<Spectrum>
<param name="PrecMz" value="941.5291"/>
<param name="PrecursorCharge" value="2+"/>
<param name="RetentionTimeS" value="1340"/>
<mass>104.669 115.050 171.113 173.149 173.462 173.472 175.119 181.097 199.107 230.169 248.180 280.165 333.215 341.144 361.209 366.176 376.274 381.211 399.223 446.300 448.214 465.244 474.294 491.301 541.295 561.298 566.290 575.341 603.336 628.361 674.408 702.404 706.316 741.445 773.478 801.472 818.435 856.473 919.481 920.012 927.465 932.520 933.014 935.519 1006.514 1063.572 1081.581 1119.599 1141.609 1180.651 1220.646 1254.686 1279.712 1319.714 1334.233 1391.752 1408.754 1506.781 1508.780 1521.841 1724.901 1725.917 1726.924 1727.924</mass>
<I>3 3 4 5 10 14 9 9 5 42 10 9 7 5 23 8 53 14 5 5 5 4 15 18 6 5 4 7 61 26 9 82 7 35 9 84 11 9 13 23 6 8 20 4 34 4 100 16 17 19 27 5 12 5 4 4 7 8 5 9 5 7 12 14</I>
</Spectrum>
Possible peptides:
1. [TMT6plex]-MLEVVPQDIHDK[TMT6plex] | confident
Modified residues: a TMT 6/10/11-plex tag on the N-terminus and a TMT 6/10/11-plex tag on K12; Elemental formula: C78[13C]8H142N18[15N]2O24S; Monoisotopic mass: 1881.0436 Da; Explained intensity: 70%; Protein match: Fructose-1,6-bisphosphatase (CTHT_0042460, G0SAJ0); Taxon: Chaetomium thermophilum; Measured neutral mass: 1881.044 Da
Assignments: y1 at 376.274; y2 at 491.301; y3 at 628.361; y4 at 741.445; y5 at 856.473; y7 at 1081.581; y7^2 at 541.295; y8 at 1180.651; y9 at 1279.712; y10 at 1408.754; y11 at 1521.841; b1 at 361.209; b2 at 474.294; b3 at 603.336; b4 at 702.404; b5 at 801.472; b8 at 1141.609; b9 at 1254.686; b10 at 1391.752; b11 at 1506.781; y7-H2O at 1063.572; a1 at 333.215; a2 at 446.300; a3 at 575.341; a4 at 674.408; a5 at 773.478; parent-H2O^2 at 932.520; parent-NH3^2 at 933.014; int. PQD at 341.144; int. DIH at 366.176; int. PQDIHD at 706.316; intact tag at 230.169

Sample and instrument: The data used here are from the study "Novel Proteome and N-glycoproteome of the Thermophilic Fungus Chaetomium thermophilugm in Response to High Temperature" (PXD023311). Sample source (organism): Thermochaetoides thermophila. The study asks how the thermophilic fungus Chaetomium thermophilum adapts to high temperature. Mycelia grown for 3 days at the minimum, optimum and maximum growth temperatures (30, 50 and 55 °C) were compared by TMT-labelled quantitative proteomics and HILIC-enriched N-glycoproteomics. The peptides come from proteins digested with trypsin. Spectra from Q Exactive Plus, fragmentation method HCD.